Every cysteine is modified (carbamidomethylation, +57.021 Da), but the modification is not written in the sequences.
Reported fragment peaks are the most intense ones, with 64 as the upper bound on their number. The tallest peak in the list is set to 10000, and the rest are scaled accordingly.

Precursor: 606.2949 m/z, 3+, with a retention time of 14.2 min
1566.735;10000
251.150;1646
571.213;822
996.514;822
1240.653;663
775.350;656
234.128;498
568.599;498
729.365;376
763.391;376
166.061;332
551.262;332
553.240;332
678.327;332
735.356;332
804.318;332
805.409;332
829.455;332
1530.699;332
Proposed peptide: LHPNDEDIHTANERR
Confidence: tentative
Alternatives: none
Observed mass: 1815.863 Da
Peak assignments:
- b2, 251.150
- y14^3, 568.599
- y11^2, 678.327
- y6-17, 729.365
- y13-17^2, 775.350
- b7-17, 804.318
- y8, 996.514
- y13, 1566.735

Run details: The sample comes from Mus musculus. Conditions of this sample: material: liver. Proteins were cut into peptides with trypsin. Acquisition was done on TripleTOF 5600.